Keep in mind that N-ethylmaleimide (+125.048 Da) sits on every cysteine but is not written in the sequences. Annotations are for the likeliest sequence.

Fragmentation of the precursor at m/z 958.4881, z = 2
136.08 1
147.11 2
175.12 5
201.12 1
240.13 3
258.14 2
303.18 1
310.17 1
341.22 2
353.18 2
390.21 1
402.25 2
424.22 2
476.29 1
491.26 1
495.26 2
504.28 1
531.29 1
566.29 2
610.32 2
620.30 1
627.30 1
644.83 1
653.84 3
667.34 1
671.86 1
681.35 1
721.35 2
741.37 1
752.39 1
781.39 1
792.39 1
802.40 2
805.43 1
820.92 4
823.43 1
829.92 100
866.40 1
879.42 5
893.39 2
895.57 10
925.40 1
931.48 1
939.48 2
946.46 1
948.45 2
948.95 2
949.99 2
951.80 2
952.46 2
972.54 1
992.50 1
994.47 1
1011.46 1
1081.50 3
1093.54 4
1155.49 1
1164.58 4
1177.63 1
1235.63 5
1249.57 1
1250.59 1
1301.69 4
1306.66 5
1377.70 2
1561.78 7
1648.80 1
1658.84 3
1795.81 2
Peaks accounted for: y1 +R at 175.12, y3 +AG at 303.18, y4 +S at 390.21, y5 +T at 491.26, y6 +E at 620.30, y7 +T at 721.35, y8 +A at 792.39, y9 +S at 879.42, y10 +L at 992.50, y11 +T at 1093.54, y12 +A at 1164.58, y13 +A at 1235.63, y14 +A at 1306.66, y14++ at 653.84, y15 +A at 1377.70, y17 +PS at 1561.78, y17++ at 781.39, y18 +P at 1658.84, y18++ at 829.92, b3 +GSI at 258.14, b7 at 610.32, b8 +A at 681.35, b9 +A at 752.39, b10 +A at 823.43, y14-H2O++ at 644.83, y18-H2O++ at 820.92, b3-H2O at 240.13, b10-H2O at 805.43, b14-H2O at 1177.63, p-NH3++ at 949.99, internal SI at 201.12, internal PPSA at 353.18, internal PPSAA at 424.22, internal PPSAAA at 495.26
Putative peptide: GSIPPSAAAATLSATETSAGR (99%)
Modified residues: none
Molecular formula: C79H134N24O31
Monoisotopic mass: 1914.9647 Da
Precursor mass error: -1.6 ppm
Matched intensity: 74%
From protein: Zinc finger FYVE domain-containing protein (Sara, Q960V6)
Species: Drosophila melanogaster
Observed mass: 1914.962 Da
Order not shown by the fragments: G1-I3, P5-S6, A19-G20

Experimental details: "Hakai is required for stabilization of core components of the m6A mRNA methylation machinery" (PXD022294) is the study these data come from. The sample analysed here came from Drosophila melanogaster. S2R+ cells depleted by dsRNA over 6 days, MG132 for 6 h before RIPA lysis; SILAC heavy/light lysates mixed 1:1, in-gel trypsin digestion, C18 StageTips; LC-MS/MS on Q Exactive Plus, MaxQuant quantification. Experimental condition: strain: S2R+; material: cells; genotype: control knockdown (lacZ dsRNA). Protease: trypsin. Which instrument and fragmentation? Q Exactive Plus and HCD.